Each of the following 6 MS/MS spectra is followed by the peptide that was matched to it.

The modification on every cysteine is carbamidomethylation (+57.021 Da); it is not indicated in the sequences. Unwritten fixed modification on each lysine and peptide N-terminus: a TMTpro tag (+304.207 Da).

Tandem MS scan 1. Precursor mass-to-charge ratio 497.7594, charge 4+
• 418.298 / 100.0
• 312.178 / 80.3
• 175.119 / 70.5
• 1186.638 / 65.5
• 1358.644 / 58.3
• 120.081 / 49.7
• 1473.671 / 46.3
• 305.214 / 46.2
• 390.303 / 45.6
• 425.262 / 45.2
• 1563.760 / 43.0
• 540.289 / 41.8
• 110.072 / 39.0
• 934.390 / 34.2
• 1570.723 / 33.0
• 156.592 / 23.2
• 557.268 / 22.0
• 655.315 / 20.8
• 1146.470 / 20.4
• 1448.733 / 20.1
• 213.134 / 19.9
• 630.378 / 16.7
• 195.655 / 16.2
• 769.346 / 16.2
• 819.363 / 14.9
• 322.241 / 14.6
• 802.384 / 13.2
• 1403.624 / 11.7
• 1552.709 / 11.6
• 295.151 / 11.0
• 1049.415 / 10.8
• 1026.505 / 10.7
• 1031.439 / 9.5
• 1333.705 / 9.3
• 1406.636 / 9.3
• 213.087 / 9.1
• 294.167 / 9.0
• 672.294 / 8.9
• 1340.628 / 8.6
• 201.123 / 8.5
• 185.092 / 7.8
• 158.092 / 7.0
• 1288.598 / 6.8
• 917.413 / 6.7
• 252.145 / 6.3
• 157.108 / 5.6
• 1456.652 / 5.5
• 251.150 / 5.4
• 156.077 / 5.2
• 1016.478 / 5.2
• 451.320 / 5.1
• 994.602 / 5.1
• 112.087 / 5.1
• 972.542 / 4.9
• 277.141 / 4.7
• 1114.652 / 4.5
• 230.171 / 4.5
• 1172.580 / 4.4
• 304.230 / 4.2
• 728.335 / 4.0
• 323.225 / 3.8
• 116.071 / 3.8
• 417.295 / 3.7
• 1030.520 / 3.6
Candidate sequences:
  IPDGERVDFDDIHR, 99%
Precursor error: +0.1 ppm
Backbone bonds with an ion: 12 of 13
Species: Python bivittatus
Annotation:
• 418.298 / 100.0 <b1>
• 312.178 / 80.3 <y2>
• 175.119 / 70.5 <y1>
• 1186.638 / 65.5 <b8>
• 1358.644 / 58.3 <y11>
• 120.081 / 49.7 <imm(F)>
• 1473.671 / 46.3 <y12>
• 305.214 / 46.2 <tag ion>
• 390.303 / 45.6 <a1>
• 425.262 / 45.2 <y3>
• 1563.760 / 43.0 <b11>
• 540.289 / 41.8 <y4>
• 110.072 / 39.0 <imm(H)>
• 934.390 / 34.2 <unassigned>
• 1570.723 / 33.0 <y13>
• 156.592 / 23.2 <y2²⁺>
• 557.268 / 22.0 <unassigned>
• 655.315 / 20.8 <y5>
• 1146.470 / 20.4 <unassigned>
• 1448.733 / 20.1 <b10>
• 213.134 / 19.9 <y3²⁺>
• 630.378 / 16.7 <b3>
• 195.655 / 16.2 <unassigned>
• 769.346 / 16.2 <unassigned>
• 819.363 / 14.9 <unassigned>
• 322.241 / 14.6 <unassigned>
• 802.384 / 13.2 <y6>
• 1403.624 / 11.7 <unassigned>
• 1552.709 / 11.6 <y13-H2O>
• 295.151 / 11.0 <y2-NH3>
• 1049.415 / 10.8 <unassigned>
• 1026.505 / 10.7 <unassigned>
• 1031.439 / 9.5 <unassigned>
• 1333.705 / 9.3 <b9>
• 1406.636 / 9.3 <unassigned>
• 213.087 / 9.1 <int. PD>
• 294.167 / 9.0 <y2-H2O>
• 672.294 / 8.9 <unassigned>
• 1340.628 / 8.6 <y11-H2O>
• 201.123 / 8.5 <unassigned>
• 185.092 / 7.8 <int. PD-CO>
• 158.092 / 7.0 <y1-NH3>
• 1288.598 / 6.8 <unassigned>
• 917.413 / 6.7 <y7>
• 252.145 / 6.3 <unassigned>
• 157.108 / 5.6 <y1-H2O>
• 1456.652 / 5.5 <y12-NH3>
• 251.150 / 5.4 <int. IH>
• 156.077 / 5.2 <unassigned>
• 1016.478 / 5.2 <y8>
• 451.320 / 5.1 <unassigned>
• 994.602 / 5.1 <unassigned>
• 112.087 / 5.1 <imm(R-NH3)>
• 972.542 / 4.9 <b6>
• 277.141 / 4.7 <unassigned>
• 1114.652 / 4.5 <unassigned>
• 230.171 / 4.5 <unassigned>
• 1172.580 / 4.4 <y9>
• 304.230 / 4.2 <unassigned>
• 728.335 / 4.0 <y12-H2O²⁺>
• 323.225 / 3.8 <unassigned>
• 116.071 / 3.8 <unassigned>
• 417.295 / 3.7 <unassigned>
• 1030.520 / 3.6 <unassigned>

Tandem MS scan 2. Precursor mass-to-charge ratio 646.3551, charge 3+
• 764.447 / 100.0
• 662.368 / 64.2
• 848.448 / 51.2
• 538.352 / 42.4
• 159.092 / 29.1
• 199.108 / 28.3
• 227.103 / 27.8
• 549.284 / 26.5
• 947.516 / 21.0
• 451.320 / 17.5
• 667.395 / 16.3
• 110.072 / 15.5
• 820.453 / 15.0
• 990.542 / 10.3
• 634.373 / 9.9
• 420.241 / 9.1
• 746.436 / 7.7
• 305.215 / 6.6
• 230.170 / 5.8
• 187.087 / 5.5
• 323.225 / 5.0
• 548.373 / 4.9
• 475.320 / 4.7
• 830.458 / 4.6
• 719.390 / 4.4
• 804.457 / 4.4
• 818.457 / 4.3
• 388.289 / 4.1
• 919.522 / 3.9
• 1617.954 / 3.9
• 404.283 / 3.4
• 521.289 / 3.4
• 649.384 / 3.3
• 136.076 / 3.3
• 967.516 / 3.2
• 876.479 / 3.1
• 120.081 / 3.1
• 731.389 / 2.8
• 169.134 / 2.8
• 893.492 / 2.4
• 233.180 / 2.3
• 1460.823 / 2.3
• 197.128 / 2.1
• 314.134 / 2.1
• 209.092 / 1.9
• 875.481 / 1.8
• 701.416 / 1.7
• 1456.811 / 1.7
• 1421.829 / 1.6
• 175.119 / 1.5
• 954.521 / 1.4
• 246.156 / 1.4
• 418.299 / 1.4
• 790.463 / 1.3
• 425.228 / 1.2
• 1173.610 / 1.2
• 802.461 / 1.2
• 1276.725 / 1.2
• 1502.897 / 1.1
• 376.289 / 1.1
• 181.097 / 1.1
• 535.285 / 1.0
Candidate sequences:
  DEIWVPEPESK, 99%
Precursor error: -0.2 ppm
Backbone bonds with an ion: 10 of 10
Species: Python bivittatus
Annotation:
• 764.447 / 100.0 <y4>
• 662.368 / 64.2 <b3>
• 848.448 / 51.2 <b4>
• 538.352 / 42.4 <y2>
• 159.092 / 29.1 <imm(W)>
• 199.108 / 28.3 <int. PE-CO>
• 227.103 / 27.8 <int. PE>
• 549.284 / 26.5 <b2>
• 947.516 / 21.0 <b5>
• 451.320 / 17.5 <y1>
• 667.395 / 16.3 <y3>
• 110.072 / 15.5 <unassigned>
• 820.453 / 15.0 <a4>
• 990.542 / 10.3 <y6>
• 634.373 / 9.9 <a3>
• 420.241 / 9.1 <b1>
• 746.436 / 7.7 <y4-H2O>
• 305.215 / 6.6 <tag ion>
• 230.170 / 5.8 <unassigned>
• 187.087 / 5.5 <unassigned>
• 323.225 / 5.0 <unassigned>
• 548.373 / 4.9 <unassigned>
• 475.320 / 4.7 <unassigned>
• 830.458 / 4.6 <unassigned>
• 719.390 / 4.4 <unassigned>
• 804.457 / 4.4 <unassigned>
• 818.457 / 4.3 <unassigned>
• 388.289 / 4.1 <unassigned>
• 919.522 / 3.9 <a5>
• 1617.954 / 3.9 <unassigned>
• 404.283 / 3.4 <unassigned>
• 521.289 / 3.4 <a2>
• 649.384 / 3.3 <y3-H2O>
• 136.076 / 3.3 <unassigned>
• 967.516 / 3.2 <unassigned>
• 876.479 / 3.1 <unassigned>
• 120.081 / 3.1 <unassigned>
• 731.389 / 2.8 <unassigned>
• 169.134 / 2.8 <int. VP-CO>
• 893.492 / 2.4 <y5>
• 233.180 / 2.3 <unassigned>
• 1460.823 / 2.3 <unassigned>
• 197.128 / 2.1 <int. VP>
• 314.134 / 2.1 <int. PES>
• 209.092 / 1.9 <int. PE-H2O>
• 875.481 / 1.8 <y5-H2O>
• 701.416 / 1.7 <unassigned>
• 1456.811 / 1.7 <unassigned>
• 1421.829 / 1.6 <unassigned>
• 175.119 / 1.5 <unassigned>
• 954.521 / 1.4 <unassigned>
• 246.156 / 1.4 <unassigned>
• 418.299 / 1.4 <unassigned>
• 790.463 / 1.3 <unassigned>
• 425.228 / 1.2 <unassigned>
• 1173.610 / 1.2 <b7>
• 802.461 / 1.2 <unassigned>
• 1276.725 / 1.2 <unassigned>
• 1502.897 / 1.1 <unassigned>
• 376.289 / 1.1 <unassigned>
• 181.097 / 1.1 <unassigned>
• 535.285 / 1.0 <unassigned>

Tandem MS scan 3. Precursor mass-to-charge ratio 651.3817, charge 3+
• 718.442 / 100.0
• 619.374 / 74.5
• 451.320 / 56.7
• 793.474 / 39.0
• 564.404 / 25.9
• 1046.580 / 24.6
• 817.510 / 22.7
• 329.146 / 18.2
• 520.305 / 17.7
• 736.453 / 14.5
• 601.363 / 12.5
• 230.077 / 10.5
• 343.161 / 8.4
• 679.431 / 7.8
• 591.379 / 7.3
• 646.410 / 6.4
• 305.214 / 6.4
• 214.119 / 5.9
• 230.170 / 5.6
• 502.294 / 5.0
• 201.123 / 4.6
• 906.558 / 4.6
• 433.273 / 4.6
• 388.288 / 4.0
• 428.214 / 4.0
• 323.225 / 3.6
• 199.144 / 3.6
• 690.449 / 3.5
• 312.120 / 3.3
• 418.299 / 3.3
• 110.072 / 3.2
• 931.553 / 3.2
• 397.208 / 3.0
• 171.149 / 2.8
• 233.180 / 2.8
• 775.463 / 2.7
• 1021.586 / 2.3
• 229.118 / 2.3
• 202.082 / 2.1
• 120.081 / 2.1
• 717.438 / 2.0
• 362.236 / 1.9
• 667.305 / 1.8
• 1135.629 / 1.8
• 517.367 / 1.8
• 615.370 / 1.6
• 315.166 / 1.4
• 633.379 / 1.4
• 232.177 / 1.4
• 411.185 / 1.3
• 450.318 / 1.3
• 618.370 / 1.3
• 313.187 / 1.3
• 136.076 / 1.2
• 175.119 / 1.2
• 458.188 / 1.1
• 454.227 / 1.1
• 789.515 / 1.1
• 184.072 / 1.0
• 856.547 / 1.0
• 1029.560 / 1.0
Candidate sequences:
  GASVVVNDLGGDIK, 99%
Precursor error: -0.1 ppm
Backbone bonds with an ion: 13 of 13
Species: Python bivittatus
Annotation:
• 718.442 / 100.0 <b5>
• 619.374 / 74.5 <b4>
• 451.320 / 56.7 <y1>
• 793.474 / 39.0 <y5>
• 564.404 / 25.9 <y2>
• 1046.580 / 24.6 <b8>
• 817.510 / 22.7 <b6>
• 329.146 / 18.2 <int. VND>
• 520.305 / 17.7 <b3>
• 736.453 / 14.5 <y4>
• 601.363 / 12.5 <b4-H2O>
• 230.077 / 10.5 <int. ND>
• 343.161 / 8.4 <int. NDL>
• 679.431 / 7.8 <y3>
• 591.379 / 7.3 <a4>
• 646.410 / 6.4 <unassigned>
• 305.214 / 6.4 <tag ion>
• 214.119 / 5.9 <int. VN>
• 230.170 / 5.6 <unassigned>
• 502.294 / 5.0 <b3-H2O>
• 201.123 / 4.6 <int. DL-CO>
• 906.558 / 4.6 <y6>
• 433.273 / 4.6 <b2>
• 388.288 / 4.0 <unassigned>
• 428.214 / 4.0 <int. VVND>
• 323.225 / 3.6 <unassigned>
• 199.144 / 3.6 <int. VV>
• 690.449 / 3.5 <a5>
• 312.120 / 3.3 <unassigned>
• 418.299 / 3.3 <unassigned>
• 110.072 / 3.2 <unassigned>
• 931.553 / 3.2 <b7>
• 397.208 / 3.0 <unassigned>
• 171.149 / 2.8 <int. VV-CO>
• 233.180 / 2.8 <unassigned>
• 775.463 / 2.7 <y5-H2O>
• 1021.586 / 2.3 <y7>
• 229.118 / 2.3 <int. DL>
• 202.082 / 2.1 <int. ND-CO>
• 120.081 / 2.1 <unassigned>
• 717.438 / 2.0 <unassigned>
• 362.236 / 1.9 <b1>
• 667.305 / 1.8 <unassigned>
• 1135.629 / 1.8 <y8>
• 517.367 / 1.8 <unassigned>
• 615.370 / 1.6 <unassigned>
• 315.166 / 1.4 <unassigned>
• 633.379 / 1.4 <unassigned>
• 232.177 / 1.4 <unassigned>
• 411.185 / 1.3 <unassigned>
• 450.318 / 1.3 <unassigned>
• 618.370 / 1.3 <unassigned>
• 313.187 / 1.3 <int. VVN>
• 136.076 / 1.2 <unassigned>
• 175.119 / 1.2 <unassigned>
• 458.188 / 1.1 <unassigned>
• 454.227 / 1.1 <unassigned>
• 789.515 / 1.1 <a6>
• 184.072 / 1.0 <unassigned>
• 856.547 / 1.0 <unassigned>
• 1029.560 / 1.0 <b8-NH3>

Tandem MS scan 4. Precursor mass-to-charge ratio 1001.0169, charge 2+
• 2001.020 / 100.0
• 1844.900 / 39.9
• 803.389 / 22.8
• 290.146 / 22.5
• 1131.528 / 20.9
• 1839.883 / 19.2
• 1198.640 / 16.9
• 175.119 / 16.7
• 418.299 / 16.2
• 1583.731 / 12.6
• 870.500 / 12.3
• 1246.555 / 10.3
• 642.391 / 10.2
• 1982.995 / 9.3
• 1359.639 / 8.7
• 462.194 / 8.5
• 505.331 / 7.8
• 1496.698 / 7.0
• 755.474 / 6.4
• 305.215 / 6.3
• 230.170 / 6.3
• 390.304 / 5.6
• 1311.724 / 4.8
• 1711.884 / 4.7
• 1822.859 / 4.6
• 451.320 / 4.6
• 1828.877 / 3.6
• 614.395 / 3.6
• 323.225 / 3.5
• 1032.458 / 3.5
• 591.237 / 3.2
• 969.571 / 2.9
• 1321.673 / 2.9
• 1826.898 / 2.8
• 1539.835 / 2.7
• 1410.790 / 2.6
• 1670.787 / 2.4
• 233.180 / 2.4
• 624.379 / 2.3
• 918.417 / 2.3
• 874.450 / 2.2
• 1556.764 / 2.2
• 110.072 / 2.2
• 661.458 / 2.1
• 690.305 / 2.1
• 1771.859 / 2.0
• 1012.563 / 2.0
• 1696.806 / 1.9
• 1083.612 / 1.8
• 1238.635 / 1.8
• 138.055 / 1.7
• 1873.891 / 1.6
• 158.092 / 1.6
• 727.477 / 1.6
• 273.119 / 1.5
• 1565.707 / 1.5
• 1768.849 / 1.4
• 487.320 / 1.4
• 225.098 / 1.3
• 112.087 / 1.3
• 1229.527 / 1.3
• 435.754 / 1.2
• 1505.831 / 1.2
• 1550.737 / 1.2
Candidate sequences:
  LSHIDVNDLVEGDDR, 99%
Precursor error: +2.9 ppm
Backbone bonds with an ion: 13 of 14
Species: Python bivittatus
Annotation:
• 2001.020 / 100.0 <parent>
• 1844.900 / 39.9 <unassigned>
• 803.389 / 22.8 <y7>
• 290.146 / 22.5 <y2>
• 1131.528 / 20.9 <y10>
• 1839.883 / 19.2 <unassigned>
• 1198.640 / 16.9 <b8>
• 175.119 / 16.7 <y1>
• 418.299 / 16.2 <b1>
• 1583.731 / 12.6 <y14>
• 870.500 / 12.3 <b5>
• 1246.555 / 10.3 <y11>
• 642.391 / 10.2 <b3>
• 1982.995 / 9.3 <unassigned>
• 1359.639 / 8.7 <y12>
• 462.194 / 8.5 <y4>
• 505.331 / 7.8 <b2>
• 1496.698 / 7.0 <y13>
• 755.474 / 6.4 <b4>
• 305.215 / 6.3 <tag ion>
• 230.170 / 6.3 <unassigned>
• 390.304 / 5.6 <a1>
• 1311.724 / 4.8 <b9>
• 1711.884 / 4.7 <b13>
• 1822.859 / 4.6 <unassigned>
• 451.320 / 4.6 <unassigned>
• 1828.877 / 3.6 <unassigned>
• 614.395 / 3.6 <a3>
• 323.225 / 3.5 <unassigned>
• 1032.458 / 3.5 <y9>
• 591.237 / 3.2 <y5>
• 969.571 / 2.9 <b6>
• 1321.673 / 2.9 <unassigned>
• 1826.898 / 2.8 <b14>
• 1539.835 / 2.7 <b11>
• 1410.790 / 2.6 <b10>
• 1670.787 / 2.4 <unassigned>
• 233.180 / 2.4 <unassigned>
• 624.379 / 2.3 <b3-H2O>
• 918.417 / 2.3 <y8>
• 874.450 / 2.2 <unassigned>
• 1556.764 / 2.2 <unassigned>
• 110.072 / 2.2 <imm(H)>
• 661.458 / 2.1 <unassigned>
• 690.305 / 2.1 <y6>
• 1771.859 / 2.0 <unassigned>
• 1012.563 / 2.0 <unassigned>
• 1696.806 / 1.9 <unassigned>
• 1083.612 / 1.8 <b7>
• 1238.635 / 1.8 <unassigned>
• 138.055 / 1.7 <unassigned>
• 1873.891 / 1.6 <unassigned>
• 158.092 / 1.6 <y1-NH3>
• 727.477 / 1.6 <a4>
• 273.119 / 1.5 <y2-NH3>
• 1565.707 / 1.5 <y14-H2O>
• 1768.849 / 1.4 <unassigned>
• 487.320 / 1.4 <b2-H2O>
• 225.098 / 1.3 <int. SH>
• 112.087 / 1.3 <imm(R-NH3)>
• 1229.527 / 1.3 <y11-NH3>
• 435.754 / 1.2 <unassigned>
• 1505.831 / 1.2 <unassigned>
• 1550.737 / 1.2 <unassigned>

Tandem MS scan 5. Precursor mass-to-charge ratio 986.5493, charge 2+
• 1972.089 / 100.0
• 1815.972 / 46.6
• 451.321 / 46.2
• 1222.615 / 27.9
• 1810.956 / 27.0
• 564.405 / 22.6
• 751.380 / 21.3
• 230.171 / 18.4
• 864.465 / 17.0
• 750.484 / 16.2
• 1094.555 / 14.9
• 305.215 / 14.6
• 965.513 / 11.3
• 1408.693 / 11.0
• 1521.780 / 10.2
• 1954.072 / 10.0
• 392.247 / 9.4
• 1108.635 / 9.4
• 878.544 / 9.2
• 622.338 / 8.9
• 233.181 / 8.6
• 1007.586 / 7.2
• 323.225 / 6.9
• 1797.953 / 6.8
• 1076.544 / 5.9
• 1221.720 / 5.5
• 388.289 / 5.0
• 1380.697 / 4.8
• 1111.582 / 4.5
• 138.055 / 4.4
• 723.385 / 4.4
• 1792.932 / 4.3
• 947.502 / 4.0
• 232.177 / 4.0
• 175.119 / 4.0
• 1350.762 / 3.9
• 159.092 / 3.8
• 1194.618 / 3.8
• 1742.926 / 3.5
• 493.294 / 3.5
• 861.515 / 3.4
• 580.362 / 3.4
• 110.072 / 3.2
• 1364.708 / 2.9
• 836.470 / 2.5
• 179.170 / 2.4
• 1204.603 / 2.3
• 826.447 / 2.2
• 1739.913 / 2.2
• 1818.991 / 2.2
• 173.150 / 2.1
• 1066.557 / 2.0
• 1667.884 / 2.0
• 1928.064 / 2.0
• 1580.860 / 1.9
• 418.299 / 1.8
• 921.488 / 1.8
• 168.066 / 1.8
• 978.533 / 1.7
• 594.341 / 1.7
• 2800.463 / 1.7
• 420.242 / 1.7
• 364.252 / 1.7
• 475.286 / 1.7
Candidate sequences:
  STEELTEQWLK, 99%
Precursor error: +1.5 ppm
Backbone bonds with an ion: 10 of 10
Species: Python bivittatus
Annotation:
• 1972.089 / 100.0 <parent>
• 1815.972 / 46.6 <unassigned>
• 451.321 / 46.2 <y1>
• 1222.615 / 27.9 <b8>
• 1810.956 / 27.0 <unassigned>
• 564.405 / 22.6 <y2>
• 751.380 / 21.3 <b4>
• 230.171 / 18.4 <unassigned>
• 864.465 / 17.0 <b5>
• 750.484 / 16.2 <y3>
• 1094.555 / 14.9 <b7>
• 305.215 / 14.6 <tag ion>
• 965.513 / 11.3 <b6>
• 1408.693 / 11.0 <b9>
• 1521.780 / 10.2 <b10>
• 1954.072 / 10.0 <unassigned>
• 392.247 / 9.4 <b1>
• 1108.635 / 9.4 <y6>
• 878.544 / 9.2 <y4>
• 622.338 / 8.9 <b3>
• 233.181 / 8.6 <unassigned>
• 1007.586 / 7.2 <y5>
• 323.225 / 6.9 <unassigned>
• 1797.953 / 6.8 <unassigned>
• 1076.544 / 5.9 <b7-H2O>
• 1221.720 / 5.5 <y7>
• 388.289 / 5.0 <unassigned>
• 1380.697 / 4.8 <a9>
• 1111.582 / 4.5 <unassigned>
• 138.055 / 4.4 <unassigned>
• 723.385 / 4.4 <a4>
• 1792.932 / 4.3 <unassigned>
• 947.502 / 4.0 <b6-H2O>
• 232.177 / 4.0 <unassigned>
• 175.119 / 4.0 <unassigned>
• 1350.762 / 3.9 <y8>
• 159.092 / 3.8 <imm(W)>
• 1194.618 / 3.8 <a8>
• 1742.926 / 3.5 <unassigned>
• 493.294 / 3.5 <b2>
• 861.515 / 3.4 <y4-NH3>
• 580.362 / 3.4 <unassigned>
• 110.072 / 3.2 <unassigned>
• 1364.708 / 2.9 <unassigned>
• 836.470 / 2.5 <a5>
• 179.170 / 2.4 <unassigned>
• 1204.603 / 2.3 <b8-H2O>
• 826.447 / 2.2 <unassigned>
• 1739.913 / 2.2 <unassigned>
• 1818.991 / 2.2 <unassigned>
• 173.150 / 2.1 <unassigned>
• 1066.557 / 2.0 <a7>
• 1667.884 / 2.0 <unassigned>
• 1928.064 / 2.0 <unassigned>
• 1580.860 / 1.9 <y10>
• 418.299 / 1.8 <unassigned>
• 921.488 / 1.8 <unassigned>
• 168.066 / 1.8 <unassigned>
• 978.533 / 1.7 <unassigned>
• 594.341 / 1.7 <a3>
• 2800.463 / 1.7 <unassigned>
• 420.242 / 1.7 <unassigned>
• 364.252 / 1.7 <a1>
• 475.286 / 1.7 <b2-H2O>

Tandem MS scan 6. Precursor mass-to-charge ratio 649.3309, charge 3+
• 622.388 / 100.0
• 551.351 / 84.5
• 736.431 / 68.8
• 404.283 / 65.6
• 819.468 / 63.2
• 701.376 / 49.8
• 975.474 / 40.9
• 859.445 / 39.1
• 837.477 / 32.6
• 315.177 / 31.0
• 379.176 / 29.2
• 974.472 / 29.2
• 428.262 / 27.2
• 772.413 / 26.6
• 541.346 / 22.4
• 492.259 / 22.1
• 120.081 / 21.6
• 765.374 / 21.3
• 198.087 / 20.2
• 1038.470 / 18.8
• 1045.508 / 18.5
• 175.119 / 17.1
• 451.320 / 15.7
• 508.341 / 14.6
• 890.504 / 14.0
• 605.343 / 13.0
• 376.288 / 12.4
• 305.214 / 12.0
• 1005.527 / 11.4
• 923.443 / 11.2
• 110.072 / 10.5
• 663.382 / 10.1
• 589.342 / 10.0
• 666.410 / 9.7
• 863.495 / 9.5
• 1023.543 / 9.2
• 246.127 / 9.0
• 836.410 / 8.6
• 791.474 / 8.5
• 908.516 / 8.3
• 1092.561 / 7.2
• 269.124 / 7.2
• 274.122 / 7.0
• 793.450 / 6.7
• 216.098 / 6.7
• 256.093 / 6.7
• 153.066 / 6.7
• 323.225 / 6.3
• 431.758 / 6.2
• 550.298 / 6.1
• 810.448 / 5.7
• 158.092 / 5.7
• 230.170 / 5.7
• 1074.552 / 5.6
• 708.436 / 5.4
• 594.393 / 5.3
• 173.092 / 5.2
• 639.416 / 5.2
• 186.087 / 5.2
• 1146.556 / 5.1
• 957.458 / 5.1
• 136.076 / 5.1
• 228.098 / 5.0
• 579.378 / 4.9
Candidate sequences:
  VFANTADSACLLGM[+15.9949]R, 99%
Precursor error: -0.7 ppm
Backbone bonds with an ion: 13 of 14
Species: Python bivittatus
Annotation:
• 622.388 / 100.0 <b3>
• 551.351 / 84.5 <b2>
• 736.431 / 68.8 <b4>
• 404.283 / 65.6 <b1>
• 819.468 / 63.2 <b5-H2O>
• 701.376 / 49.8 <y6-CH4SO>
• 975.474 / 40.9 <unassigned>
• 859.445 / 39.1 <y8-CH4SO>
• 837.477 / 32.6 <b5>
• 315.177 / 31.0 <y3-CH4SO>
• 379.176 / 29.2 <y3>
• 974.472 / 29.2 <y9-CH4SO>
• 428.262 / 27.2 <y4-CH4SO>
• 772.413 / 26.6 <y7-CH4SO>
• 541.346 / 22.4 <y5-CH4SO>
• 492.259 / 22.1 <y4>
• 120.081 / 21.6 <imm(F)>
• 765.374 / 21.3 <y6>
• 198.087 / 20.2 <int. NT-H2O>
• 1038.470 / 18.8 <y9>
• 1045.508 / 18.5 <y10-CH4SO>
• 175.119 / 17.1 <y1>
• 451.320 / 15.7 <unassigned>
• 508.341 / 14.6 <unassigned>
• 890.504 / 14.0 <b6-H2O>
• 605.343 / 13.0 <y5>
• 376.288 / 12.4 <a1>
• 305.214 / 12.0 <tag ion>
• 1005.527 / 11.4 <b7-H2O>
• 923.443 / 11.2 <y8>
• 110.072 / 10.5 <unassigned>
• 663.382 / 10.1 <unassigned>
• 589.342 / 10.0 <unassigned>
• 666.410 / 9.7 <unassigned>
• 863.495 / 9.5 <unassigned>
• 1023.543 / 9.2 <b7>
• 246.127 / 9.0 <int. CL-CO>
• 836.410 / 8.6 <y7>
• 791.474 / 8.5 <unassigned>
• 908.516 / 8.3 <b6>
• 1092.561 / 7.2 <b8-H2O>
• 269.124 / 7.2 <unassigned>
• 274.122 / 7.0 <int. CL>
• 793.450 / 6.7 <unassigned>
• 216.098 / 6.7 <int. NT>
• 256.093 / 6.7 <unassigned>
• 153.066 / 6.7 <y2-NH3²⁺>
• 323.225 / 6.3 <unassigned>
• 431.758 / 6.2 <unassigned>
• 550.298 / 6.1 <unassigned>
• 810.448 / 5.7 <unassigned>
• 158.092 / 5.7 <y1-NH3>
• 230.170 / 5.7 <unassigned>
• 1074.552 / 5.6 <unassigned>
• 708.436 / 5.4 <a4>
• 594.393 / 5.3 <a3>
• 173.092 / 5.2 <int. TA>
• 639.416 / 5.2 <unassigned>
• 186.087 / 5.2 <int. AN>
• 1146.556 / 5.1 <y11-CH4SO>
• 957.458 / 5.1 <unassigned>
• 136.076 / 5.1 <unassigned>
• 228.098 / 5.0 <unassigned>
• 579.378 / 4.9 <unassigned>

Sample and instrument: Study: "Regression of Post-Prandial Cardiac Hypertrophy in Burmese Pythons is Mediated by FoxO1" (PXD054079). The specimen is from Python bivittatus. The digesting enzyme was trypsin. The instrument was Q Exactive HF-X. Processing: isotope clusters collapsed and converted to charge 1; other peaks left as measured.